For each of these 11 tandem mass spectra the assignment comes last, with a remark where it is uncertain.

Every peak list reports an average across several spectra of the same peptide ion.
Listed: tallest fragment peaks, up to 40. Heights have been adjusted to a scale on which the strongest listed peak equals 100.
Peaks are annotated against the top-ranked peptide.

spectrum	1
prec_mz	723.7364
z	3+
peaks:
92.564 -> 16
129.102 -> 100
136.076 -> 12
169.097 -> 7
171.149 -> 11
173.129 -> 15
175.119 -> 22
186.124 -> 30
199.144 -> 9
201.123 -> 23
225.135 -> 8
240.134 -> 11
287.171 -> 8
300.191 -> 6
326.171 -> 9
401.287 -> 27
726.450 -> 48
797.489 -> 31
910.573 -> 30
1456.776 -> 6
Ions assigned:
b_2-17: 169.097
internal VV-28: 171.149
internal TV-28: 173.129
y_1: 175.119
b_2: 186.124
internal VV: 199.144
internal TV: 201.123
b_3: 287.171
internal TVV: 300.191
internal PLD: 326.171
y_3: 401.287
y_6: 726.450
y_7: 797.489
y_8: 910.573
y_13: 1456.776
First choice: GKTVVVEGCEEKLAPLDLIR, probability 0.90

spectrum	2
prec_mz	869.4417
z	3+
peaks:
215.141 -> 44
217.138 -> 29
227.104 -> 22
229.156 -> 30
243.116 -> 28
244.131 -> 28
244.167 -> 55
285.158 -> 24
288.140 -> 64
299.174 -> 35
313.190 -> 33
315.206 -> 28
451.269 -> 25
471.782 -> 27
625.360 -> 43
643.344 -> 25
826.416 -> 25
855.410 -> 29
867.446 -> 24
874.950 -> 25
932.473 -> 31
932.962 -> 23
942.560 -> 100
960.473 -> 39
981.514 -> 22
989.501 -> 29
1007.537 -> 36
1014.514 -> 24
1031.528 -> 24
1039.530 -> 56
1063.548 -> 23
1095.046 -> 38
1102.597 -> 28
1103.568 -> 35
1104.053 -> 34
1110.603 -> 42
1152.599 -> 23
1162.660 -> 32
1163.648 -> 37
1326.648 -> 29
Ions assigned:
b_3: 288.140
y_3: 451.269
y_7: 855.410
y_14^2: 874.950
y_15^2: 932.473
y_15^2 13C: 932.962
y_17-64^2: 1007.537
y_17^2: 1039.530
y_18-17^2: 1095.046
y_18^2: 1103.568
y_18^2 13C: 1104.053
First choice: GVMLQTLDSLWKEHLAAM(ox)DYLR, probability 0.90

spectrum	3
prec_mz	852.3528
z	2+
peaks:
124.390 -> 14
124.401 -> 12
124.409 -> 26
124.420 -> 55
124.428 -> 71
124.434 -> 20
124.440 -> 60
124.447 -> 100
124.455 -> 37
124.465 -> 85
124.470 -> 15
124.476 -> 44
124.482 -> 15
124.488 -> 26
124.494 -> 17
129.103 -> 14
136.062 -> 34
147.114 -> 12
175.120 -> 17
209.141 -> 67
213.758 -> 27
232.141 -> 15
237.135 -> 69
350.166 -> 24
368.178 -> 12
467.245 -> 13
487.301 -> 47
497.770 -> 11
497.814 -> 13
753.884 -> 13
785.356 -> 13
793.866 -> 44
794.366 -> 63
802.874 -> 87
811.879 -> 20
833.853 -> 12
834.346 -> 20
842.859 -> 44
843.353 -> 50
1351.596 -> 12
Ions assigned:
y_1-18: 129.103
y_1: 147.114
a_2: 209.141
b_2: 237.135
b_3-18: 350.166
b_3: 368.178
b_4: 467.245
prec-18^2: 843.353
First choice: HVMVS(ph)TGTSDADFEK, probability 0.55 or HVMVSTGTS(ph)DADFEK, probability 0.20 or HVMVST(ph)GTSDADFEK, probability 0.10 or HVMVSTGT(ph)SDADFEK, probability 0.05
Positional isomers that this scan does not fully resolve.

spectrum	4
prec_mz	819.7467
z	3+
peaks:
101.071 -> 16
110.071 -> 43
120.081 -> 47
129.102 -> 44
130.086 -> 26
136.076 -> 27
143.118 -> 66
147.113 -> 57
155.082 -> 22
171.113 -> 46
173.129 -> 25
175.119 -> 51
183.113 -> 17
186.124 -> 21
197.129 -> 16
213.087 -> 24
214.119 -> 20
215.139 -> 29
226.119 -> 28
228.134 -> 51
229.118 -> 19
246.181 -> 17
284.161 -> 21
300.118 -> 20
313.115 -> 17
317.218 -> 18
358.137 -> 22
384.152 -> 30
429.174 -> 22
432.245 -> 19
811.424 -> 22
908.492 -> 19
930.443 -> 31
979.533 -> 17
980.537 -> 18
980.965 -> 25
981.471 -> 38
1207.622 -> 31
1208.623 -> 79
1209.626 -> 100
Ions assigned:
Imm-H: 110.071
Imm-F: 120.081
y_1-18: 129.102
y_1-17: 130.086
a_2: 143.118
y_1: 147.113
b_2: 171.113
y_2: 246.181
internal PDS: 300.118
y_3: 317.218
y_4: 432.245
y_18^2: 930.443
y_19^2: 980.965
y_19^2 13C: 981.471
First choice: GILNVTPDSFSDGGTHNSLIDAVK, probability 0.90

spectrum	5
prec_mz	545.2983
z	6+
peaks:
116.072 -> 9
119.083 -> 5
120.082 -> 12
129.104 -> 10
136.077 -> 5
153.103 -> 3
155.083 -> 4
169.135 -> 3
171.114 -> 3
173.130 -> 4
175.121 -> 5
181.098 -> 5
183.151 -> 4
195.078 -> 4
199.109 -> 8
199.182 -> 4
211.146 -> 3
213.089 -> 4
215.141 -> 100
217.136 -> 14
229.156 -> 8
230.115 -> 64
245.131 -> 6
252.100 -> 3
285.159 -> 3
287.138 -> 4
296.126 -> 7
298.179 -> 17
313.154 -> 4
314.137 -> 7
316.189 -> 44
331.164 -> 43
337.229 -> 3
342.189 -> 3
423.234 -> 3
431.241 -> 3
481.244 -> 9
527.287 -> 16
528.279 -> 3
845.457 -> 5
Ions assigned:
Imm-F: 120.082
Imm-Y: 136.077
y_1: 175.121
y_4-18: 342.189
y_5: 431.241
First choice: HTVQSLIIESLKEKDKPFLYLDTHAGAGR, probability 0.60

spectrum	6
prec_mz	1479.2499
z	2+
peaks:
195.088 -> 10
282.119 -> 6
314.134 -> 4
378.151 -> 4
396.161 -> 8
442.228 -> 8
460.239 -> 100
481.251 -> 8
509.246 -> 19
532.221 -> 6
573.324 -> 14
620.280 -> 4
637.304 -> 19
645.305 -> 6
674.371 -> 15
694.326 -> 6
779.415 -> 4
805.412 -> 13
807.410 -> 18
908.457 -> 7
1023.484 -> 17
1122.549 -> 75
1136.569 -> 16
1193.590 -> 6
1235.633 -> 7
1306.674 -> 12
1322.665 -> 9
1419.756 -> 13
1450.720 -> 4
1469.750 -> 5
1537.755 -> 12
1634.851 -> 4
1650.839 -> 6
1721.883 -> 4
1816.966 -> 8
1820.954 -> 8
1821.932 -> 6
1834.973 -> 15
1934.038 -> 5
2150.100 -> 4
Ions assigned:
b_2: 195.088
b_3: 282.119
internal PSE: 314.134
b_4-18: 378.151
b_4: 396.161
y_4-18: 442.228
y_4: 460.239
a_5: 481.251
b_5: 509.246
y_5: 573.324
b_6-17: 620.280
b_6: 637.304
y_6: 674.371
b_7: 694.326
a_8: 779.415
y_7: 805.412
b_8: 807.410
b_9: 908.457
b_10: 1023.484
y_10: 1122.549
b_11: 1136.569
b_12: 1193.590
y_11: 1235.633
b_13: 1306.674
y_12: 1322.665
b_14: 1419.756
y_17: 1821.932
First choice: GHSNIQGLTDLGLLSQ(deam)SLPGYMTLPSEK, probability 0.99

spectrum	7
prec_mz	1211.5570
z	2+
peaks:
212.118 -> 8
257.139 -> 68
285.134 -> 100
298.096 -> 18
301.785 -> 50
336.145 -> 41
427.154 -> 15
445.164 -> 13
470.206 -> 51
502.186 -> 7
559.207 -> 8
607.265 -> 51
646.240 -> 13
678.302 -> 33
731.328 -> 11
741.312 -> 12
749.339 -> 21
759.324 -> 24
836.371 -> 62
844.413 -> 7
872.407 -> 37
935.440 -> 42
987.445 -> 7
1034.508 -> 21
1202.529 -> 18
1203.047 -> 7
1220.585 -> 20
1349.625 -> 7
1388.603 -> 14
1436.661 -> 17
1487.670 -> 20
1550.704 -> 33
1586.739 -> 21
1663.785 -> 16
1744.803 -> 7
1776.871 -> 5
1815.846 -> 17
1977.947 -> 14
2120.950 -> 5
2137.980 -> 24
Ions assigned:
a_2: 257.139
b_2: 285.134
internal HC(cam): 298.096
b_3-18: 427.154
b_3: 445.164
y_3: 470.206
b_4: 502.186
b_5: 559.207
y_4: 607.265
b_6: 646.240
y_5: 678.302
a_7: 731.328
b_7-18: 741.312
y_6: 749.339
b_7: 759.324
y_7: 836.371
a_8: 844.413
b_8: 872.407
y_8: 935.440
y_9: 1034.508
b_11: 1202.529
prec-17^2: 1203.047
y_10: 1220.585
b_12: 1388.603
b_13: 1487.670
y_13: 1550.704
b_14: 1586.739
y_14: 1663.785
b_16: 1744.803
y_15: 1776.871
b_17: 1815.846
y_18: 1977.947
y_19-17: 2120.950
y_19: 2137.980
First choice: HFC(cam)GGSLIN(deam)SQWVVSAAHC(cam)YK, probability 0.98

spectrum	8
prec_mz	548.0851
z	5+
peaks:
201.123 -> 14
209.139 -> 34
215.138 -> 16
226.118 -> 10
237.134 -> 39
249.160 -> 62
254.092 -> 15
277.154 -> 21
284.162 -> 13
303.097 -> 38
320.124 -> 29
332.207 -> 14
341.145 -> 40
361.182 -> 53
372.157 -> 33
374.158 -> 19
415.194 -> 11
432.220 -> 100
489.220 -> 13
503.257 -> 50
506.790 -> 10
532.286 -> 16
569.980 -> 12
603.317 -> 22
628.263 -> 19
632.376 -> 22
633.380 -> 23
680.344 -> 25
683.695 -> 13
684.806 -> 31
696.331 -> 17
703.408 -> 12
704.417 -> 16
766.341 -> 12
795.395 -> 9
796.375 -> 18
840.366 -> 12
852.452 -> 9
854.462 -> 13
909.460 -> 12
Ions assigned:
a_2: 209.139
internal PAG: 226.118
b_2: 237.134
b_3-18: 332.207
internal PAGD: 341.145
y_3: 361.182
y_4-17: 415.194
y_4: 432.220
y_5: 503.257
b_14^3: 532.286
b_15^3: 569.980
y_15-18^2: 795.395
b_15^2: 854.462
First choice: HVLASNKLEHTLHNLPAGDWAAGER, probability 0.90

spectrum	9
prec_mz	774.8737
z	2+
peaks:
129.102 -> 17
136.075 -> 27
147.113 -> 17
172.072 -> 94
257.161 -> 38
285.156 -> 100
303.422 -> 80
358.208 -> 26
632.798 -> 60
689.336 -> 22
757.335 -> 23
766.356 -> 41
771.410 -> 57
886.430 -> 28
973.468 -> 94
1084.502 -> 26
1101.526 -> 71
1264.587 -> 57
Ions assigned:
y_1-18: 129.102
Imm-Y: 136.075
y_1: 147.113
b_2: 172.072
a_3: 257.161
b_3: 285.156
y_3: 358.208
y_11^2: 632.798
y_12^2: 689.336
prec-17^2: 766.356
y_7: 771.410
y_8: 886.430
y_9: 973.468
y_10-17: 1084.502
y_10: 1101.526
y_11: 1264.587
First choice: GNIYQSDGERAPNK, probability 0.99

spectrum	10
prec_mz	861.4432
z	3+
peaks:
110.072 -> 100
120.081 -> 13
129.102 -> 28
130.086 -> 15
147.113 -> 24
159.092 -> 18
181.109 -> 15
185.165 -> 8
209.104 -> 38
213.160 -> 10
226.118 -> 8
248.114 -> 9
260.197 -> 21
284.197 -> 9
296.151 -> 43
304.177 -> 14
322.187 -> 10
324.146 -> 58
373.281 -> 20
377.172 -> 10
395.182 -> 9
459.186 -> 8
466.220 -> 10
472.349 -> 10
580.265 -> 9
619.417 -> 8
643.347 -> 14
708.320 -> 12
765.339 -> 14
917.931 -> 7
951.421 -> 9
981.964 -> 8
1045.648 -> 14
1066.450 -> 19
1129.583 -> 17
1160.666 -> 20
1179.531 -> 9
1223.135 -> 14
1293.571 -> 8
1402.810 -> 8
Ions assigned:
Imm-H: 110.072
Imm-F: 120.081
y_1-18: 129.102
y_1-17: 130.086
y_1: 147.113
Imm-W: 159.092
internal VL-28: 185.165
internal VL: 213.160
y_2: 260.197
a_2: 296.151
b_2: 324.146
y_3: 373.281
b_3-18: 377.172
b_3: 395.182
b_4: 466.220
y_4: 472.349
b_5: 580.265
y_5: 619.417
b_6: 708.320
b_7: 765.339
b_8: 951.421
y_9: 1045.648
b_9: 1066.450
y_10: 1160.666
b_10: 1179.531
y_21^2: 1223.135
First choice: HWAANQGWDLN(deam)KDGQIQFVLLK, probability 0.99

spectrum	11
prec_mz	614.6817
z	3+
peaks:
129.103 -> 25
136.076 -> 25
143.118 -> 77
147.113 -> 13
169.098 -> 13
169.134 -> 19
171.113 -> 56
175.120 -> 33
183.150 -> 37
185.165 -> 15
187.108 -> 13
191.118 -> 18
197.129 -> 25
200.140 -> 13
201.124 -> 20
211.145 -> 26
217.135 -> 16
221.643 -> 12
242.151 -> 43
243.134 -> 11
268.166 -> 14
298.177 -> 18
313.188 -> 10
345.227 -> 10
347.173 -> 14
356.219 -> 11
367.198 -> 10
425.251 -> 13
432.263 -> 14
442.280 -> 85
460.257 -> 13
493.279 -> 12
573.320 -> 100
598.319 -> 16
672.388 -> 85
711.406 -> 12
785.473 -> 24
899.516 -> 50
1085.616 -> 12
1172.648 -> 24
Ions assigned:
a_2: 143.118
internal AP: 169.098
internal PV-28: 169.134
b_2: 171.113
y_1: 175.120
internal PL-28: 183.150
internal SV: 187.108
internal PV: 197.129
internal LS: 201.124
internal PL: 211.145
y_4^2: 221.643
b_3: 242.151
internal PVA: 268.166
internal PLS: 298.177
y_3: 345.227
y_4-17: 425.251
a_5: 432.263
y_4: 442.280
b_5: 460.257
y_5: 573.320
internal PLSSVN: 598.319
y_6: 672.388
y_7: 785.473
y_8: 899.516
y_10: 1085.616
y_11: 1172.648
First choice: GIAFAPLSSVNLVMPVAR, probability 0.99

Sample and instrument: Sample: Escherichia coli. Fragmentation method: HCD.